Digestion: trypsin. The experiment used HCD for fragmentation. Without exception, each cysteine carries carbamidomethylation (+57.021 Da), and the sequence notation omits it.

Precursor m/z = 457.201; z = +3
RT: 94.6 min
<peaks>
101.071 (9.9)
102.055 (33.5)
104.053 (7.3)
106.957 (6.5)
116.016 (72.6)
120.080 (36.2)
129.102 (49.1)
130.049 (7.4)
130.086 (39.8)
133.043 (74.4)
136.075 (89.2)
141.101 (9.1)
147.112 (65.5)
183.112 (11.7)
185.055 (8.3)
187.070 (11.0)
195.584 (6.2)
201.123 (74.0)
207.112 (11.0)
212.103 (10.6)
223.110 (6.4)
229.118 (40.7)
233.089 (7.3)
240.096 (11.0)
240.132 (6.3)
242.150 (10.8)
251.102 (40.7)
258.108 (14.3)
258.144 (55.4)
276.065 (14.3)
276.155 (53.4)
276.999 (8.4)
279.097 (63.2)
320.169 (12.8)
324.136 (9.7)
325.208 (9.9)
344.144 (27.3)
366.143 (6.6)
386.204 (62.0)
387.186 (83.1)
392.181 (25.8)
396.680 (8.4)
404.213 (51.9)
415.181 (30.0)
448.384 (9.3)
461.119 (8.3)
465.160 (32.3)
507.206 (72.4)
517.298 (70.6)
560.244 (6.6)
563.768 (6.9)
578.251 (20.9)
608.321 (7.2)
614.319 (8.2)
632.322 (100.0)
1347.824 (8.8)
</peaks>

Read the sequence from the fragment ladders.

From precursor m/z 457.201 and charge 3+, the neutral mass comes to 1368.581 Da.

y-ion series, C-terminus onward, starting at 19.018 (water plus a proton):
y1 147.112: +128.094 = K
y2 276.155: +129.043 = E
y3 404.213: +128.058 = Q
y4 517.298: +113.085 = L/I
y5 632.322: +115.024 = D
From the last y ion to the whole peptide (MH+): 737.27 = a gap that this step does not resolve

Take a proton (1.007) as the start and read the b series from the N-terminus:
b2 279.097: +278.090 = maybe D + Y, or F + M, or M + M(+15.99); order not shown
b3 392.181: +113.084 = L/I
b4 507.206: +115.025 = D

Between the cleavages of b 507.206 and y 632.322, by the precursor mass: 231.07 = maybe A + C(+57.02); order not shown

Result: (278.090 Da)LD(231.07 Da)DLQEK, incomplete where a mass is shown. Each L may be isoleucine.

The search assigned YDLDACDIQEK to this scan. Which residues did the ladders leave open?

278.090: YD, 278.090 by calculation
231.07: AC(+57.02), 231.068 by calculation
Its calculated mass is 1368.587 Da, and the precursor gives 1368.581.

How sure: very strong, 99%
Peak annotations: {"101.071": "Q immonium", "102.055": "E immonium", "129.102": "y1-H2O", "130.086": "y1-NH3", "133.043": "C(cam) immonium", "136.075": "Y immonium", "147.112": "y1", "187.070": "int DA", "201.123": "int DL-CO", "229.118": "int DL", "240.096": "int QE-H2O", "242.150": "int IQ", "251.102": "a2", "258.108": "int QE", "258.144": "y2-H2O", "276.065": "int CD", "276.155": "y2", "279.097": "b2", "344.144": "int DLD", "386.204": "y3-H2O", "387.186": "y3-NH3", "392.181": "b3", "396.680": "y6^2+", "404.213": "y3", "415.181": "int DLDA", "507.206": "b4", "517.298": "y4", "632.322": "y5"}